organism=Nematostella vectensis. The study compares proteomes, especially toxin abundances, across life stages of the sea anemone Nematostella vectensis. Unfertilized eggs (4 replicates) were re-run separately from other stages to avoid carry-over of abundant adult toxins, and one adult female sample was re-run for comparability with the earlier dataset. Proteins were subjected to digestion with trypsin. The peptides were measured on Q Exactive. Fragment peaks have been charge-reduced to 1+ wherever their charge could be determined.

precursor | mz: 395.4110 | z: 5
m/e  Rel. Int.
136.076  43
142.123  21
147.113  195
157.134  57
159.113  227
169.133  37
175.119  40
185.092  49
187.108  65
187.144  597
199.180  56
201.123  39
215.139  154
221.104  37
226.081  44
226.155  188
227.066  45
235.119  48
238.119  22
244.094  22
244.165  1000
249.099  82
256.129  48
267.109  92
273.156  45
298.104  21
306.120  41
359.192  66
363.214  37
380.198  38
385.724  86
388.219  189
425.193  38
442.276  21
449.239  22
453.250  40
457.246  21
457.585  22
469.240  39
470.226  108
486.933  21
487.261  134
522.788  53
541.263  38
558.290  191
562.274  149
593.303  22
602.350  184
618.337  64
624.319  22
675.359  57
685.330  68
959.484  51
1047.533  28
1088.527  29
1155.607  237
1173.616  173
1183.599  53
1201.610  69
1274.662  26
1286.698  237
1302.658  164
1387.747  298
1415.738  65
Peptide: TIEHGFPHKPSALAQDPK
Posterior probability: 99%
Modified residues: none; Formula: C89H137N25O26; Calculated monoisotopic mass: 1972.0167 Da; Taxon: Nematostella vectensis; Observed mass: 1972.019 Da
Fragment annotation:
ion	m/z
y1	147.113
PS internal	185.092
a2	187.144
b2	215.139
y2-H2O	226.155
PH internal	235.119
PSA-H2O internal	238.119
QD internal	244.094
y2	244.165
EH-H2O internal	249.099
PSA internal	256.129
EH internal	267.109
y3	359.192
PHK internal	363.214
y4-H2O	469.240
y4-NH3	470.226
y5-NH3	541.263
y5	558.290
PHKPSA internal	618.337
b6	685.330
b9	1047.533
a12	1274.662
b12	1302.658
a13	1387.747
b13	1415.738